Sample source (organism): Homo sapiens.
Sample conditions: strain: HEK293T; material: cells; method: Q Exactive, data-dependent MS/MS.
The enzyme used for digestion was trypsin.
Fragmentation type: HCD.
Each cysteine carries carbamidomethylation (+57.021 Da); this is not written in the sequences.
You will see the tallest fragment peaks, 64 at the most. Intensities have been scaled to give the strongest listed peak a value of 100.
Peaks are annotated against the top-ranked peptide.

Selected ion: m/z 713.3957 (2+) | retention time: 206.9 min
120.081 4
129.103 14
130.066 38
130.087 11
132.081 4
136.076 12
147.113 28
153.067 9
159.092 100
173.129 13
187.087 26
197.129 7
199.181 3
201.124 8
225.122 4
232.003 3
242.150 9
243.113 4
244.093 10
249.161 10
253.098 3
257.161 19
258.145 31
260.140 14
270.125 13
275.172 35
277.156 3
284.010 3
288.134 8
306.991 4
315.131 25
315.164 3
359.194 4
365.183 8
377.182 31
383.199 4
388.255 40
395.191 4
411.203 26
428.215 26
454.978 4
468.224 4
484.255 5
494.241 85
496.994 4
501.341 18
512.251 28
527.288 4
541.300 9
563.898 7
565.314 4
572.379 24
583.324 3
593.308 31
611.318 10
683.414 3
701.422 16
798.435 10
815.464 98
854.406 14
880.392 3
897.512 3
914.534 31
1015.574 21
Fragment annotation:
y1 +K	147.11
y2 +Q	275.17
y3 +I	388.26
y4 +L	501.34
y5 +A	572.38
y6 +E	701.42
y7 +N	815.46
y8 +V	914.53
y9 +T	1015.57
b2 +[-17.0265]-QI	225.12
b3 +W	411.20
b4 +T	512.25
b5 +V	611.32
b7 +NE	854.41
y1-18	129.10
y1-17	130.09
y2-18	257.16
y2-17	258.15
y6-18	683.41
y7-17	798.44
y8-17	897.51
b4-18	494.24
b5-18	593.31
a2	197.13
a4	484.26
a5	583.32
TV-28 internal	173.13
TV internal	201.12
IQ internal	242.15
NE internal	244.09
WT-28 internal	260.14
WT-18 internal	270.13
WT internal	288.13
NEA internal	315.13
NEAL internal	428.22
immonium W	159.09
Peptide: [-17.0265]-QIWTVNEALIQK
Chance of being right: 90%
Modifications: cyclisation to pyroglutamate on the N-terminus
Backbone bonds with an ion: 10 of 11
From protein: Probable E3 ubiquitin-protein ligase HERC4 (HERC4, Q5GLZ8)
Position in protein: 398-409
Species: Homo sapiens